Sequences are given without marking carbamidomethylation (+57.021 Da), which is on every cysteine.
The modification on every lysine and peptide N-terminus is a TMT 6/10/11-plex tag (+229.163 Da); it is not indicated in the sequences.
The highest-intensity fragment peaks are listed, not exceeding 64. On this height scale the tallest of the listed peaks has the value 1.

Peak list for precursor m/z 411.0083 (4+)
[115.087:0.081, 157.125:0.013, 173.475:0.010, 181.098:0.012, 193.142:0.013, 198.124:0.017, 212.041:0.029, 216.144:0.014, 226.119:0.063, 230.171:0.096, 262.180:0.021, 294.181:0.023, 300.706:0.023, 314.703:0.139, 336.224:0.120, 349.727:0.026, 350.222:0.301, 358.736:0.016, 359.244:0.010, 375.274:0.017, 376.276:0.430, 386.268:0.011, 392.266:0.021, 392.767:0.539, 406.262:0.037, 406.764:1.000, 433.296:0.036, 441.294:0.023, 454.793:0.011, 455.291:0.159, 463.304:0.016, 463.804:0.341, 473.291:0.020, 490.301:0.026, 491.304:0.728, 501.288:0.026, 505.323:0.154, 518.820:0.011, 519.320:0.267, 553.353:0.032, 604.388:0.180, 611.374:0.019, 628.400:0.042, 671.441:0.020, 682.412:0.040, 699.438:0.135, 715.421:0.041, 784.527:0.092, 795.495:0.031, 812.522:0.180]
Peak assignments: 198.12 internal PQ-CO, 226.12 internal PQ, 230.17 intact tag, 294.18 y3-NH3++, 314.70 b3++, 350.22 b4++, 376.28 y1, 406.76 b5++, 455.29 b6++, 473.29 y2-H2O, 491.30 y2, 519.32 b7++, 604.39 y3, 611.37 b3-NH3, 628.40 b3, 671.44 a4, 682.41 b4-NH3, 699.44 b4, 715.42 y4-NH3, 784.53 a5, 795.50 b5-NH3, 812.52 b5
First choice: RIEAIPQIDK
Confidence: very high
Molecular formula: C68[13C]8H131N17[15N]2O20
Monoisotopic mass: 1640.0027 Da
Bond coverage: 7 of 9
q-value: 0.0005
From protein: Glutathione S-transferase class-mu 26 kDa isozyme (P08515)
Order not fixed by the main ion series: R1-E3

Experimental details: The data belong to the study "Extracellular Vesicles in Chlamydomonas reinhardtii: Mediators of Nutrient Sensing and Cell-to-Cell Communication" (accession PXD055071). The specimen is from Chlamydomonas reinhardtii. Digest: trypsin. Spectra from Orbitrap Fusion, fragmentation method HCD.